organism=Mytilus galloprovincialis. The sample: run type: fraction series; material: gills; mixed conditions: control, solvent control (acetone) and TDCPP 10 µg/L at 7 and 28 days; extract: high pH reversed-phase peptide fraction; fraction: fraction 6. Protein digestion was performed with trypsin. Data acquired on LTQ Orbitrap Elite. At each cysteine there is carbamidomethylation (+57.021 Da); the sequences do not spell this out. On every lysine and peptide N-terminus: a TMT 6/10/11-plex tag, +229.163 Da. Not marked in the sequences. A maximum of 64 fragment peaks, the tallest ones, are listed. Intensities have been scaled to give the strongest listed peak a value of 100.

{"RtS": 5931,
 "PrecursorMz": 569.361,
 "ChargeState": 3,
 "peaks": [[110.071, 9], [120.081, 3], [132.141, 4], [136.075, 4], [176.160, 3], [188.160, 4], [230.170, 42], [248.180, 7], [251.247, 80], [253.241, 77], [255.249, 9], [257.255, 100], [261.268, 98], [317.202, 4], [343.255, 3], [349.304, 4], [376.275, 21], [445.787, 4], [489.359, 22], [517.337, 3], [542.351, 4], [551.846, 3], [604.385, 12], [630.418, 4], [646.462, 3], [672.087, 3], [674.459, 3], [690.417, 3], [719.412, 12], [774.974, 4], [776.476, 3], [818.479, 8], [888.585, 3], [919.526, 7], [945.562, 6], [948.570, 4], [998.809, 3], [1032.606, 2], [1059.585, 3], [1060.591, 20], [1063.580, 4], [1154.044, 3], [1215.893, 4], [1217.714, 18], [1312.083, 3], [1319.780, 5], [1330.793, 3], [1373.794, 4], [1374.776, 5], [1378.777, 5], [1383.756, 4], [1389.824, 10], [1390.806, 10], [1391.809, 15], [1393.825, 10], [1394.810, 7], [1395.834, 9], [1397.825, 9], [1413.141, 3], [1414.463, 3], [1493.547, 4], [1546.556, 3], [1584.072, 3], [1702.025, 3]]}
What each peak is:
ion	m/z
y1 +K	376.275
y2 +I	489.359
y3 +D	604.385
y4 +D	719.412
y5 +V	818.479
y6 +T	919.526
y7 +L	1032.606
b1 +S	317.202
b2 +K	674.459
b4 +LT	888.585
b6^2 +VD	551.846
b7 +D	1217.714
b8 +I	1330.793
a2	646.462
whole tag	230.170
Best hit: SKLTVDDIK
Reliability: secure
Runners-up: none
Calculated monoisotopic mass: 1705.0594 Da; Backbone bonds with an ion: 8 of 8; Species: Mytilus galloprovincialis; Stretches of unproven order: none